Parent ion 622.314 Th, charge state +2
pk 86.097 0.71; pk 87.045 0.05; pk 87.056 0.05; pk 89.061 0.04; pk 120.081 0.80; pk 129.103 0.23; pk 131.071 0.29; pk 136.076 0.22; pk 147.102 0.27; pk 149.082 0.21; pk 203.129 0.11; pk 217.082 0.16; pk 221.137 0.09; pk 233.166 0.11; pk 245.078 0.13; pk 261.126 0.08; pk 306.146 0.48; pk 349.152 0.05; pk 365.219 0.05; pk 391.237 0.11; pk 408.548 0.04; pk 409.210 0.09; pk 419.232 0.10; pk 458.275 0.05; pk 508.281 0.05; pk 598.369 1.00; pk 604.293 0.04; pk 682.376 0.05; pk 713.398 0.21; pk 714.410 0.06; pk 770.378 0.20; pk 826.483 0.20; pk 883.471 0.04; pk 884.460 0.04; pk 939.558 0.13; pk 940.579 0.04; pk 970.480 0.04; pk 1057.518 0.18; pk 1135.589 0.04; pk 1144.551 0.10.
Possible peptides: {"VSSSIFDVFDK": "probable, 95%"}
Modified residues: none
Formula: C57H86N12O19
Explained intensity: 35%
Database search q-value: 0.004
Observed mass: 1242.613 Da
Specificity: one end was not made by the enzyme
Order taken from the database: F6-D7, F9-K11
Peak labels:
  86.097 imm. L/I
  120.081 imm. F
  129.103 y1-H2O
  409.210 y3
  508.281 y4
  770.378 y6
  883.471 y7
  970.480 y8
  1057.518 y9
  1144.551 y10

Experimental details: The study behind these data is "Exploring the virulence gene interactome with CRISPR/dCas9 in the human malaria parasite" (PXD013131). The sample derives from Plasmodium falciparum 3D7. Conditions of this sample: strain: 3D7. Proteolysis was carried out with trypsin. Fragmentation was carried out by HCD, with Q Exactive HF-X as the instrument.